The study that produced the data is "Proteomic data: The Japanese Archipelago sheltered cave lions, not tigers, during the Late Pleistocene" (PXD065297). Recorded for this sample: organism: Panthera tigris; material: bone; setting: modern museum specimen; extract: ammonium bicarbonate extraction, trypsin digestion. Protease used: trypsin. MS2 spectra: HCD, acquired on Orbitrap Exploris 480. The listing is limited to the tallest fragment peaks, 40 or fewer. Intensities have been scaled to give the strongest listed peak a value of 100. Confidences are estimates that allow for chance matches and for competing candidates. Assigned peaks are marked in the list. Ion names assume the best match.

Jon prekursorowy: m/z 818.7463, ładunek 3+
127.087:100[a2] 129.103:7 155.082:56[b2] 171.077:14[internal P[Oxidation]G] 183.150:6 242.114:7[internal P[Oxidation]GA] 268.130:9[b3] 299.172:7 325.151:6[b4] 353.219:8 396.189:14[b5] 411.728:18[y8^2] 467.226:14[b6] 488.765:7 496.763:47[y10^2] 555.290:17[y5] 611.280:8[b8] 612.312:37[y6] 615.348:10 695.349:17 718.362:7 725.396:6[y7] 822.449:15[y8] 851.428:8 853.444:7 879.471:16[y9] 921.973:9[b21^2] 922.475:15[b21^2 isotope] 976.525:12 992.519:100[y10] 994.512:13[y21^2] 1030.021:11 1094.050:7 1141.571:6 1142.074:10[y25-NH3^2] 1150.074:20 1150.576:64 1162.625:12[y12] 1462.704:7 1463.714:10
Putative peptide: GPP[Oxidation]GAAGSPGKDGLNGLP[Oxidation]GPIGP[Oxidation]P[Oxidation]GPR
Estimated probability: 0.20
Other possibilities: GPP[Oxidation]GAAGSPGKDGLNGLP[Oxidation]GPIGPP[Oxidation]GP[Oxidation]R (0.20); none of these (0.60)
Localization is not certain.